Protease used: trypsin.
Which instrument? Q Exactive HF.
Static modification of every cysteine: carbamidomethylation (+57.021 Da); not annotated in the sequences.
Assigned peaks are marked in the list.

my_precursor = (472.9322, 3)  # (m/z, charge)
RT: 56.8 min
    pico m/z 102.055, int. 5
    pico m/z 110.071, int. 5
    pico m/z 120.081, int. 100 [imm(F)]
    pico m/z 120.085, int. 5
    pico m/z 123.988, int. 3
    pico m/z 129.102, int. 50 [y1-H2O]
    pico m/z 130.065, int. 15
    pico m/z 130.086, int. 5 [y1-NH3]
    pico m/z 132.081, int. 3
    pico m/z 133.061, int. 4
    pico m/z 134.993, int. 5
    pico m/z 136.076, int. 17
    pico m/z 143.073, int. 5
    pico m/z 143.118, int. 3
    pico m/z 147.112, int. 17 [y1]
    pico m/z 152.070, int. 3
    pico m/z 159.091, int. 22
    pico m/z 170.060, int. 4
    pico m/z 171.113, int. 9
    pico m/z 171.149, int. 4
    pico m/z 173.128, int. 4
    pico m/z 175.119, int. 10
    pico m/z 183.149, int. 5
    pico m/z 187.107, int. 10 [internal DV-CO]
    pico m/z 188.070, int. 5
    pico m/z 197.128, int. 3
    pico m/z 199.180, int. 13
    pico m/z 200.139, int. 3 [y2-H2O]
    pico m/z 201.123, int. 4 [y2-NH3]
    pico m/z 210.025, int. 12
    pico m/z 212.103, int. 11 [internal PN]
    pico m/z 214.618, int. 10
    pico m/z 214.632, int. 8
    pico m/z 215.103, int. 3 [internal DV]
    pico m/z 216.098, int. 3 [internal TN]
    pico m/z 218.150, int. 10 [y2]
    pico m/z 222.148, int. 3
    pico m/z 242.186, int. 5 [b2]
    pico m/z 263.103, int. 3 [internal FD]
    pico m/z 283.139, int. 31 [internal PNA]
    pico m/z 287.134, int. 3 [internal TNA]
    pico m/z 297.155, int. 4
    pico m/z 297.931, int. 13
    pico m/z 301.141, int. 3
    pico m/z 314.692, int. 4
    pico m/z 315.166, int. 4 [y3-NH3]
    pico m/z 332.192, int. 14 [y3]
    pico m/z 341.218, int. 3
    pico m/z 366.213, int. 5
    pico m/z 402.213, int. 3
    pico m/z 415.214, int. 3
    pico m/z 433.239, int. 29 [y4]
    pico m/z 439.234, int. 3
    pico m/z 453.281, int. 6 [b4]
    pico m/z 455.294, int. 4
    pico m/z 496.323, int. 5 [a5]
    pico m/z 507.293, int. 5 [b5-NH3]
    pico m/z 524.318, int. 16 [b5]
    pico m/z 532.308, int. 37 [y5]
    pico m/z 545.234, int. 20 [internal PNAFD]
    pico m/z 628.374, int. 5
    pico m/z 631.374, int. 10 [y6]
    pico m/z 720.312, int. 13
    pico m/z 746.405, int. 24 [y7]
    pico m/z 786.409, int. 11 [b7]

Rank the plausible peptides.
1) KIPNAFDVVTNAK (firm)

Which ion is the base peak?
The ion at m/z 120.081 is imm(F), corresponding to the immonium ion of phenylalanine.

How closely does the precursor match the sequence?
The mass error is -1.8 ppm, as the calculated m/z is 472.9330.

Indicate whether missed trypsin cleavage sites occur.
1; cleavage was missed after K1.

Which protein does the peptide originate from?
Mitogen-activated protein kinase 7 (Mapk7, Q9WVS8), residues 85 to 97.